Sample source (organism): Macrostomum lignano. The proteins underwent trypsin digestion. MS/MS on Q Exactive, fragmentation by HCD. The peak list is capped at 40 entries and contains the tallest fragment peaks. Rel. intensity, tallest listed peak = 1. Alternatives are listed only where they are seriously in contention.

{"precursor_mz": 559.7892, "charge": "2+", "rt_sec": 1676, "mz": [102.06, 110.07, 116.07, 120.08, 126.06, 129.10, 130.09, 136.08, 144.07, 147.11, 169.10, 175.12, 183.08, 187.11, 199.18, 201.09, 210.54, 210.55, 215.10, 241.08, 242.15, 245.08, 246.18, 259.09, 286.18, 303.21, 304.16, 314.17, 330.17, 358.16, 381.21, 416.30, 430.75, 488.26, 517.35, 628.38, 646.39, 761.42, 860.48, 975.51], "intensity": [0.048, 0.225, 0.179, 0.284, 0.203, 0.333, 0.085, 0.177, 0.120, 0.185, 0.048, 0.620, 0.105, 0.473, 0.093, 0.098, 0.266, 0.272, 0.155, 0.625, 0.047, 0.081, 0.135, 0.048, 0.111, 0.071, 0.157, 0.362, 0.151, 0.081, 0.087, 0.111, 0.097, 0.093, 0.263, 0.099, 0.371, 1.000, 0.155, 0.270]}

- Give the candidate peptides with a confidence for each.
  * [Acetyl]-TDVDETLKR: high

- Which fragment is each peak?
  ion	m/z
y6	761.42
b2-H2O	241.08
y1	175.12
int. DV-CO	187.11
y5	646.39
y8	975.51
y4	517.35
a1	116.07
y7	860.48
int. DV	215.10
a3	330.17
b1	144.07
y3	416.30
y5-H2O	628.38
y7 2+	430.75
y8 2+	488.26
y6 2+	381.21
b3	358.16
int. DE	245.08
y2	303.21
b2	259.09
imm. E	102.06

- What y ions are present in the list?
  y1, y2, y3, y4, y5, y6, y7 and y8.

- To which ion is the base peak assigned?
  m/z 761.42 is assigned as y6, that is, the last 6 residues (DETLKR), charge 1+.

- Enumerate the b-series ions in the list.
  b1, b2 and b3.

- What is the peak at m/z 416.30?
  The ion at m/z 416.30 is y3, corresponding to the last 3 residues (LKR), charge 1+.